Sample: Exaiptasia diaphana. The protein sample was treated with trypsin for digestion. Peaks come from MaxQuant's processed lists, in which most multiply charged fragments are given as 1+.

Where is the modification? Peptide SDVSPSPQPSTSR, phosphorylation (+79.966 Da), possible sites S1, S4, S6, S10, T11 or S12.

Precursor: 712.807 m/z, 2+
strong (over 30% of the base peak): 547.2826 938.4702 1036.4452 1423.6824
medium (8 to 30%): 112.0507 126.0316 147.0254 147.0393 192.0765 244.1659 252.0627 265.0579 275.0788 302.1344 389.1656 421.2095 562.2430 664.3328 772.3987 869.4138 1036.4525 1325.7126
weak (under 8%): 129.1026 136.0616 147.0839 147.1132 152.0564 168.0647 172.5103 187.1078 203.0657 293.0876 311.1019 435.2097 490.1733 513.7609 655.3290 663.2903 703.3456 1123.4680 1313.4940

The fragment evidence, b(4) at 389.1656 and y(9) at 1036.4452, agrees with S6 but not with S4. Ion(s) y(5) at 547.2826 and y(7) at 772.3987: match for S6, no match for S10. b(3) at 302.1344, y(10) 2+ at 562.2430 and y(9) at 1036.4452 will fit S6 but will not fit S1. The site is S6: SDVSPS(+79.97)PQPSTSR.

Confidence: confident
Annotated peaks:
y(5): 547.2826
y(7) +PQ: 772.3987
y(9) +PS(+79.97): 1036.4452
y(10) +S: 1123.4680
y(10) 2+: 562.2430
b(2) +SD: 203.0657
b(3) +V: 302.1344
b(4) +S: 389.1656
y(8)-H3PO4 2+: 421.2095
y(9)-H3PO4: 938.4702
internal-VS: 187.1078
internal-PS(+79.97): 265.0579